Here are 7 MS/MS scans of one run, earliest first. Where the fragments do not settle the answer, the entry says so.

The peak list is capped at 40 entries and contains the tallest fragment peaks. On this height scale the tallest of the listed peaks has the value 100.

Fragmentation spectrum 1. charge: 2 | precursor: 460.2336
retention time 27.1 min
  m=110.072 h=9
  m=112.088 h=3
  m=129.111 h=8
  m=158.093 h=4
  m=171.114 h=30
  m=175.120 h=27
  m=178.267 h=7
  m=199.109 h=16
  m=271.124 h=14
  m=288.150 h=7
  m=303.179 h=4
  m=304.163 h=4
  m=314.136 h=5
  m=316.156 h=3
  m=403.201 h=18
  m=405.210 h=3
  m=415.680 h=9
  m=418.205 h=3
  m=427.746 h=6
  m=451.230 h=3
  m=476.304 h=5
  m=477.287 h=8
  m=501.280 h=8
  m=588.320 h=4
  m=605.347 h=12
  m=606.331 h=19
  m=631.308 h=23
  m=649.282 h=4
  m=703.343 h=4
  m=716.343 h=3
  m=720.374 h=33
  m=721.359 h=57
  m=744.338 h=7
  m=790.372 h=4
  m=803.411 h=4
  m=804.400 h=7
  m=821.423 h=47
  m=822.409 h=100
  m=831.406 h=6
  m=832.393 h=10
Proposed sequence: MRPETER with an M+1 precursor
Certainty: probable, 90%
Fragment assignments: y1 (175.120); y2 (304.163); y3 (405.210); y5 (631.308); y5++ (316.156); b2 (288.150); b6 (744.338); y1-NH3 (158.093); b2-NH3 (271.124); a6 (716.343); R-NH3 immonium (112.088)

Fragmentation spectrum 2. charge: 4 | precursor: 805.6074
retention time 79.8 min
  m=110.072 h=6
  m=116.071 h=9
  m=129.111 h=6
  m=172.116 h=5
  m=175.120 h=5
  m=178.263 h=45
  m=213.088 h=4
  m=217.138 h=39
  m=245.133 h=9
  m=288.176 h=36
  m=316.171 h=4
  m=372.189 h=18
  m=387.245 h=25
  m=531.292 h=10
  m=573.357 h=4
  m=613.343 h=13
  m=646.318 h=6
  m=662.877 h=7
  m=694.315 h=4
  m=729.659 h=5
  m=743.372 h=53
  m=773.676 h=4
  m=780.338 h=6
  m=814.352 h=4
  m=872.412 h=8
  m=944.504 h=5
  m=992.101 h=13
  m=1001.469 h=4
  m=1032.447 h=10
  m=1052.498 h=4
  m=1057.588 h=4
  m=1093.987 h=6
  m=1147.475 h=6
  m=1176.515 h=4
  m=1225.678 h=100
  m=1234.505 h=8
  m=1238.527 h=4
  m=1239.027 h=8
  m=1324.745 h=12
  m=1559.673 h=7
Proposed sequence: MIAEGHEVANHTMTHPDLSDC[Carbamidomethyl]EPDEVQR with an M+1 precursor
Certainty: probable, 90%
Fragment assignments: y1 (175.120); y4 (531.292); y5 (646.318); y6 (743.372); y6++ (372.189); y7 (872.412); y8 (1032.447); y9 (1147.475); y10 (1234.505); y13 (1559.673); y13++ (780.338); y20++ (1176.515); y26+++ (992.101); b2 (245.133); b3 (316.171); b10 (1052.498); b20++ (1093.987); b20+++ (729.659); b22++ (1238.527); a2 (217.138); a3 (288.176); internal-PD (213.088); H immonium (110.072); b22++ iso1 (1239.027)

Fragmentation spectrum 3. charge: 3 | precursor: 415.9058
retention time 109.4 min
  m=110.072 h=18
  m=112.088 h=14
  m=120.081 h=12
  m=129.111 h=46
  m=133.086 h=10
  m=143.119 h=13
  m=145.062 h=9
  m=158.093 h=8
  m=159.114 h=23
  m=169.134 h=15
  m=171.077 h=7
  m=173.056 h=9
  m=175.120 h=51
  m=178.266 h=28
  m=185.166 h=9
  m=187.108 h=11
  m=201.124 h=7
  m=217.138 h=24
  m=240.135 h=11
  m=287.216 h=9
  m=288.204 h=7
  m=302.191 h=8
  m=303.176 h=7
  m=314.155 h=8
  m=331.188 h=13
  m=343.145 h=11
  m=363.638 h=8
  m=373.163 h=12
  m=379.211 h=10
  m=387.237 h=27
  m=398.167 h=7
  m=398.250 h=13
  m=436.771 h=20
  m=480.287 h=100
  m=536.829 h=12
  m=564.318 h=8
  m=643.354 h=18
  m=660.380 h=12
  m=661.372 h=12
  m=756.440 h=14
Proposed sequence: DGLSVISELRR with an M+1 precursor
Certainty: confident, 99%
Fragment assignments: y1 (175.120); y5 (660.380); y6++ (387.237); y7++ (436.771); y8++ (480.287); y9++ (536.829); b2 (173.056); y1-NH3 (158.093); y5-NH3 (643.354); y6-NH3 (756.440); a2 (145.062); internal-SV-CO (159.114); internal-SV (187.108); internal-LS (201.124); R-NH3 immonium (112.088)

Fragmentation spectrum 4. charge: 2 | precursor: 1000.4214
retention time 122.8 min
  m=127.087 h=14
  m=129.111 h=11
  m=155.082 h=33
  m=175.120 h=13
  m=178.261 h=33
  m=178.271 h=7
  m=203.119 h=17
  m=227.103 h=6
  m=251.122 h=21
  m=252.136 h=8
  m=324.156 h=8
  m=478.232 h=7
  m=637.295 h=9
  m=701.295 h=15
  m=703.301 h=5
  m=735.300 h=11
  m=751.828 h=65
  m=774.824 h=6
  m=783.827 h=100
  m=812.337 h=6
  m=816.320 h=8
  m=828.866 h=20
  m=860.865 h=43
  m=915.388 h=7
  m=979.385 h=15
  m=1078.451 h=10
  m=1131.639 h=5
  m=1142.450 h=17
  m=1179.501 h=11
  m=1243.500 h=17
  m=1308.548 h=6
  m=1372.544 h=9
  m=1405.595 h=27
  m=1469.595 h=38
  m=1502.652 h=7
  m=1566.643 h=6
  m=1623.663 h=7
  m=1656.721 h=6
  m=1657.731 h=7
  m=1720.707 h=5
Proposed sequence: FMPGPPETYYDM[Oxidation]SYER with an M+1 precursor
Certainty: confident, 99%
Fragment assignments: y1 (175.120); y5 (701.295); y6 (816.320); y7 (979.385); y8 (1142.450); y9 (1243.500); y10 (1372.544); y11 (1469.595); y11++ (735.300); y12 (1566.643); y12++ (783.827); y13 (1623.663); y13++ (812.337); y14 (1720.707); y14++ (860.865); y5-CH4SO (637.295); y7-CH4SO (915.388); y8-CH4SO (1078.451); y9-CH4SO (1179.501); y10-CH4SO (1308.548); y11-CH4SO (1405.595); y11-CH4SO++ (703.301); y12-CH4SO (1502.652); y12-CH4SO++ (751.828); y12-H2O++ (774.824); y14-CH4SO (1656.721); y14-CH4SO++ (828.866); a2 (251.122); internal-PG-CO (127.087); internal-PG (155.082); internal-PE (227.103); internal-PGP (252.136); internal-PPE (324.156); internal-PGPPE (478.232); y14-CH4SO iso1 (1657.731)

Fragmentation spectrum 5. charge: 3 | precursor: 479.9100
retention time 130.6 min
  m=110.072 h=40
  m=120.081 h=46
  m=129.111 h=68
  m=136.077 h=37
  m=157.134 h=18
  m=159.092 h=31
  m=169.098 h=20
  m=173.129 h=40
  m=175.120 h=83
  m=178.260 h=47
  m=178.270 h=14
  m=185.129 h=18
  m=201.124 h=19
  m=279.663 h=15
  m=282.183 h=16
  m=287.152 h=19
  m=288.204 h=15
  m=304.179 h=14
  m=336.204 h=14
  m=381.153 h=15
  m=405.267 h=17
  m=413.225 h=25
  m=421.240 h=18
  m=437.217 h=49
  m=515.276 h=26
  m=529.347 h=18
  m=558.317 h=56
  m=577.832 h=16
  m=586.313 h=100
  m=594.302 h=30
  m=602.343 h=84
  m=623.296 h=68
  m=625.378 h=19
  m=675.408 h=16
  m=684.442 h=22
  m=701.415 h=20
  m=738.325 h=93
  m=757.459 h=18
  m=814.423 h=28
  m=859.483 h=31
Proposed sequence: FRPNALDWFDR with an M+1 precursor
Certainty: confident, 99%
Fragment assignments: y1 (175.120); y3 (437.217); y4 (623.296); y5 (738.325); b2 (304.179); b4 (515.276); b5 (586.313); b7 (814.423); b2-NH3 (287.152); a5 (558.317); internal-AL-CO (157.134); internal-AL (185.129); F immonium (120.081); W immonium (159.092)

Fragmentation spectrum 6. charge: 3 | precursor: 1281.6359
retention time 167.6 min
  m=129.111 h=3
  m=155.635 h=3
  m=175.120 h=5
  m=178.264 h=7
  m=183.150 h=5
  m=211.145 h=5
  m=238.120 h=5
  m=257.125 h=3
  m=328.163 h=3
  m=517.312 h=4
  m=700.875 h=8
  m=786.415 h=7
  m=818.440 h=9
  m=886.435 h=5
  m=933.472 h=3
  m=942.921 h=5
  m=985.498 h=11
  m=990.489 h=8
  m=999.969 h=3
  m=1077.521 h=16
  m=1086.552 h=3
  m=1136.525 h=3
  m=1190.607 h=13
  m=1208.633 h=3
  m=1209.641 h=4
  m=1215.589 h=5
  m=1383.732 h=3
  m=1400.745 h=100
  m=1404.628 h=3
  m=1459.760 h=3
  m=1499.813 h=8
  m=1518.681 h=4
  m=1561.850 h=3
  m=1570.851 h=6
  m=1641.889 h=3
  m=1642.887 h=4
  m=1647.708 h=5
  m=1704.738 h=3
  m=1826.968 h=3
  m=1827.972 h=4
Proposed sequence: IAGC[Carbamidomethyl]TVHFVTEGMDEGPTIGQAAVPILSGDTAESLAAR with an M+1 precursor
Certainty: confident, 99%
Fragment assignments: y1 (175.120); y5 (517.312); y8 (818.440); y9 (933.472); y10 (990.489); y11 (1077.521); y12 (1190.607); y14 (1400.745); y14++ (700.875); y15 (1499.813); y16 (1570.851); y17 (1641.889); y19 (1826.968); b8 (886.435); b9 (985.498); b10 (1086.552); b11 (1215.589); b14 (1518.681); b15 (1647.708); b16 (1704.738); b22++ (1136.525); b18-H2O++ (942.921); internal-PI-CO (183.150); internal-PI (211.145); internal-GQA (257.125); internal-GQAA (328.163); y17 iso1 (1642.887); y19 iso1 (1827.972)

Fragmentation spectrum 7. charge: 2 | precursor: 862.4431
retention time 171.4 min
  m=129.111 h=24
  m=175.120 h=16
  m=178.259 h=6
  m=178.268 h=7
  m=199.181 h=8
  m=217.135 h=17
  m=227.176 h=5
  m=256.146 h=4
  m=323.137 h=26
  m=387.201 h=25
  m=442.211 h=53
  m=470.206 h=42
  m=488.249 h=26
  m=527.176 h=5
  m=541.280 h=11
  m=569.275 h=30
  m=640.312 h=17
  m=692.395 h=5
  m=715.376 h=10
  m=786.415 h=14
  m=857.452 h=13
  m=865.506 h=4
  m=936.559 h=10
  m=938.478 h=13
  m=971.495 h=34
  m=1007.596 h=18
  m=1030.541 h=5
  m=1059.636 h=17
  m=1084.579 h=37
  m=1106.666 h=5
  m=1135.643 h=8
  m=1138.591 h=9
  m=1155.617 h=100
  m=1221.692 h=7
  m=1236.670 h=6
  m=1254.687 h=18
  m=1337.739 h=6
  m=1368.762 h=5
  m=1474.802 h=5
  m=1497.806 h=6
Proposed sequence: AN[Ammonia-loss]GPFVALNAANITPDR
Certainty: unlikely, 35%
Not ruled out: AN[Ammonia-loss]GPFVAINAANITPDR - unlikely, 35%
Leucine and isoleucine cannot be told apart here.
Fragment assignments (top candidate): y1 (175.120); y3 (387.201); y4 (488.249); y6 (715.376); y7 (786.415); y8 (857.452); y9 (971.495); y10 (1084.579); y11 (1155.617); y12 (1254.687); b4 (323.137); b5 (470.206); b6 (569.275); b7 (640.312); b10 (938.478); y11-NH3 (1138.591); y12-H2O (1236.670); a5 (442.211); a6 (541.280)

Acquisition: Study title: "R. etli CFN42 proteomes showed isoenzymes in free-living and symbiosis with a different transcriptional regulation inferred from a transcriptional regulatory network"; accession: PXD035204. Sample organism: Rhizobium etli CFN 42. Conditions of this sample: strain: CFN42; material: bacteroids from root nodules; setting: symbiosis with Phaseolus vulgaris; time: 18 days post-inoculation. Proteins were subjected to digestion with trypsin. Fragmentation by HCD; spectra measured on LTQ.